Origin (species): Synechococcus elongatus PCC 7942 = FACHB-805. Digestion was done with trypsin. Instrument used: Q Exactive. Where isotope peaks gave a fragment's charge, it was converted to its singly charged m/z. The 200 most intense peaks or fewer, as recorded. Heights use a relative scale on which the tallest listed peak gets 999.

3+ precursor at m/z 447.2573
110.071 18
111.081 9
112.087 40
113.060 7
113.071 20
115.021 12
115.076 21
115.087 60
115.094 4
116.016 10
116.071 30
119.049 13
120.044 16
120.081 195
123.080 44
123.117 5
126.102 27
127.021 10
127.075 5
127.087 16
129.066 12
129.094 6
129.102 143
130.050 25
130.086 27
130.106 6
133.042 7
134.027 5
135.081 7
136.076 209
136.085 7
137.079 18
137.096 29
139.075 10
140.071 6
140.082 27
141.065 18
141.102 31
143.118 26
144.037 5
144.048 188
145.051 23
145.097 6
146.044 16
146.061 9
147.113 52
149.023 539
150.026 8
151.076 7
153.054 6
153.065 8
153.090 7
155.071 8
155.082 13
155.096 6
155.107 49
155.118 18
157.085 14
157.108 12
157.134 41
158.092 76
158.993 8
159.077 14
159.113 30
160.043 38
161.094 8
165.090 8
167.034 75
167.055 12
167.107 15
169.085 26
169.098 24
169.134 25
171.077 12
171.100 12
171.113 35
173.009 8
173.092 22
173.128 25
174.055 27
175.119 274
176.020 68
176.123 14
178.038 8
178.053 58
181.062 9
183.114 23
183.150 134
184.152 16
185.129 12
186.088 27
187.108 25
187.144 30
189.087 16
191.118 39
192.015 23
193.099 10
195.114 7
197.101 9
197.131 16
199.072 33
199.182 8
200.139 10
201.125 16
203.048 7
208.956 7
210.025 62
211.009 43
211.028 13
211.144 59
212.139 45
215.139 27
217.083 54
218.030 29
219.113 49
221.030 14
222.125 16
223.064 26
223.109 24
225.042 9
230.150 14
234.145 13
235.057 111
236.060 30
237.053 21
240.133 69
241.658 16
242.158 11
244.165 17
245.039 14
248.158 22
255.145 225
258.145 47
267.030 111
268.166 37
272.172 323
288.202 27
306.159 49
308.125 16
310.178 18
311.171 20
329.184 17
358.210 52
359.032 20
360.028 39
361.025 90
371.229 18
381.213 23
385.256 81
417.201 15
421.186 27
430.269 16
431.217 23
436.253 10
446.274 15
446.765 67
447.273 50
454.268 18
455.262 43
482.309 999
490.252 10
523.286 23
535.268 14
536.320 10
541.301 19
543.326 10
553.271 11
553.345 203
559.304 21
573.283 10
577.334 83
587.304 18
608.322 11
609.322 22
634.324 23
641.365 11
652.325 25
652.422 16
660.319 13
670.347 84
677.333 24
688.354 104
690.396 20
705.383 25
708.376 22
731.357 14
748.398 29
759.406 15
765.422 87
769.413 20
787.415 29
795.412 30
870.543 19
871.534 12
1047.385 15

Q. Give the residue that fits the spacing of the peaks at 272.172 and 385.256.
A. Here the gap is 113.084, a match for leucine or isoleucine (L/I) with its residue mass of 113.084.

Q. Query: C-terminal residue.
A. R, arginine.

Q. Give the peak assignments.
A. 112.087 is Imm-R-NH3; 157.108 is y1-H2O; 158.092 is y1-NH3; 175.119 is y1; 176.123 is y1 isotope; 230.150 is a2; 240.133 is b2-H2O; 241.658 is y4^2+; 255.145 is y2-NH3; 258.145 is b2; 268.166 is internal VAP; 272.172 is y2; 371.229 is b3; 385.256 is y3; 417.201 is internal TSEV; 430.269 is internal KLTS; 431.217 is internal LTSE; 454.268 is b4-H2O; 482.309 is y4; 536.320 is y5-NH3; 541.301 is b5-H2O; 553.345 is y5; 559.304 is b5; 670.347 is b6-H2O; 688.354 is b6; 769.413 is b7-H2O; 787.415 is b7

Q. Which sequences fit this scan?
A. EKLTSEVAPLPR
ID confidence: 99%

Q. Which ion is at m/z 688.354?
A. m/z 688.354 is b6: the first 6 residues (EKLTSE), charge 1+.